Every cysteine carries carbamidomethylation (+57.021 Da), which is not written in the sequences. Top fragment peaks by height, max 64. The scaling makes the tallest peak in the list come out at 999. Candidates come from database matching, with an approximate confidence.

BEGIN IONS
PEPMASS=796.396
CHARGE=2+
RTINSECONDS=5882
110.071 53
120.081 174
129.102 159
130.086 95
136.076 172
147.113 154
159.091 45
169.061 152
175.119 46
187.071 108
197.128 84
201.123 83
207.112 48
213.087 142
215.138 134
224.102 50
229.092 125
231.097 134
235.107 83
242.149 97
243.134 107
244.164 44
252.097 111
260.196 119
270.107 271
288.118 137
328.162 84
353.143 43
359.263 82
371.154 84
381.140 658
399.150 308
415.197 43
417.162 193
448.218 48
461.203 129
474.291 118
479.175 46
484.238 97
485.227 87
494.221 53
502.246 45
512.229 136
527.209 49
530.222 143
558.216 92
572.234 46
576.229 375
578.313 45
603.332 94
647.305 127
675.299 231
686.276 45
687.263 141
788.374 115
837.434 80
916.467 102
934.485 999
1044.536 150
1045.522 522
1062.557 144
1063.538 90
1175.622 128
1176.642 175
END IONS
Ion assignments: 120.081 [immonium F], 129.102 [y1-H2O], 130.086 [y1-NH3], 147.113 [y1], 169.061 [b2-H2O], 187.071 [b2], 207.112 [int. SF-CO], 213.087 [int. TE-H2O], 215.138 [int. EI-CO], 231.097 [int. TE], 235.107 [int. SF], 242.149 [int. IQ], 243.134 [int. EI], 260.196 [y2], 270.107 [b3-H2O], 288.118 [b3], 359.263 [y3], 399.150 [b4-H2O], 417.162 [b4], 461.203 [int. PSFE], 474.291 [y4], 479.175 [int. SFED], 512.229 [b5-H2O], 576.229 [int. PSFED], 603.332 [y5], 675.299 [int. PSFEDV], 837.434 [y7], 916.467 [y8-H2O], 934.485 [y8], 1044.536 [y9-H2O], 1045.522 [y9-NH3], 1175.622 [y10]
Proposed peptide: EGTEIQPSFEDVIK (confident, 99%)
Modified residues: none; Chemical formula: C70H110N16O26; Intensity explained: 64%; Bonds covered: 10 of 13; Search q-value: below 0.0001; Measured neutral mass: 1590.777 Da; Residues whose order the peaks leave open: E1-G2, I5-Q6, S8-F9

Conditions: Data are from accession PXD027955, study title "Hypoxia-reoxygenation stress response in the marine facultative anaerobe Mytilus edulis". Organism: Mytilus edulis. Conditions of this sample: material: digestive gland mitochondria; extract: phosphoprotein enrichment; treatment: hypoxia-reoxygenation (10 min anoxia, 15 min reoxygenation). Protease: trypsin. The measurements were made on Q Exactive.